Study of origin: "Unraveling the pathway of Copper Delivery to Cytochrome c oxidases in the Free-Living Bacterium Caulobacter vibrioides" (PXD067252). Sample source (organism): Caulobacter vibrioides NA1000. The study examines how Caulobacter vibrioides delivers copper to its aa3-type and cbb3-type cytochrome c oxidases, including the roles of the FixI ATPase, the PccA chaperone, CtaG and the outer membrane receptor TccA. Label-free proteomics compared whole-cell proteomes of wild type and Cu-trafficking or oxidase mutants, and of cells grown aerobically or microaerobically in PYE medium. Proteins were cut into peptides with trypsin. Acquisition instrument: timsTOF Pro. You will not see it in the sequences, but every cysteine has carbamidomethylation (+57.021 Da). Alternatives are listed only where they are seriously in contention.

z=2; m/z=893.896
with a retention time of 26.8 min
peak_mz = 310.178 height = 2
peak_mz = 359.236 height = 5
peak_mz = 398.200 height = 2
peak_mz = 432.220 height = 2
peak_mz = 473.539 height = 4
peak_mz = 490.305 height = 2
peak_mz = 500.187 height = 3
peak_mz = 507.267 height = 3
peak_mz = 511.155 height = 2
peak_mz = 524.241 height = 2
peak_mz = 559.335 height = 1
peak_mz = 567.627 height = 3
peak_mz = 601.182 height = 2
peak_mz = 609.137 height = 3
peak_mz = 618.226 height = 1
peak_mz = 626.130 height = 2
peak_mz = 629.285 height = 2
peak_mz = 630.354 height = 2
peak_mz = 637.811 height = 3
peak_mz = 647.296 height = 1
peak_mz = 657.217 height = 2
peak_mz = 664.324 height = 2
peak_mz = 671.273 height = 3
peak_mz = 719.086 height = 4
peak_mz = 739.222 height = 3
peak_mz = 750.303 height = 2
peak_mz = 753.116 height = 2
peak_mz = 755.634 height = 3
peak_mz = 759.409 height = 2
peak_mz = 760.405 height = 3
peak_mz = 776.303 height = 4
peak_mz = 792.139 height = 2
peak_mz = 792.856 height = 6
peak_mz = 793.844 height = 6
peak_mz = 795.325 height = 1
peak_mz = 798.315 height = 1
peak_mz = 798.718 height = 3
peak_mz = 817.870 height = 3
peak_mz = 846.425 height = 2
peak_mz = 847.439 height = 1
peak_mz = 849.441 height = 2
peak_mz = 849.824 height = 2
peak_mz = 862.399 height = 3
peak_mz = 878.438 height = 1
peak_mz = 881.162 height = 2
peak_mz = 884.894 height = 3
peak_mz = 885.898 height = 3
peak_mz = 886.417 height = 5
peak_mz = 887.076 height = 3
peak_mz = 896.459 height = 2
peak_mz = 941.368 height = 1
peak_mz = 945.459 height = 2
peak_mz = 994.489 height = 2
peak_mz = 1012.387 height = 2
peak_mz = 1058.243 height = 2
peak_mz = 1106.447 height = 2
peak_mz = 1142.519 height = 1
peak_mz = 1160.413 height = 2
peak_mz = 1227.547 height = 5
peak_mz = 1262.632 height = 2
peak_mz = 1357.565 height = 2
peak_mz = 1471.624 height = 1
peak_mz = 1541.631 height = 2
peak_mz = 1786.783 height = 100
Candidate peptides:
1. TTLDESM[Oxidation]M[Oxidation]SEAAEIAR | 90%
Modifications: oxidation on M7 and oxidation on M8 | Calculated mass: 1785.7761 Da | Cleavages seen: 10 of 15 | Protein: Signal recognition particle protein (srp, A0A0H3CCF4) | Position in protein: 196-211
Interpreted peaks: y14++ (792.856), y11 (1227.547), y3 (359.236), precursor-H2O++ (884.894), b6-H2O (629.285), b14 (1541.631), y6 (630.354), y7 (759.409), y8 (846.425), y5 (559.335), b8 (941.368), b6 (647.296), y13 (1471.624)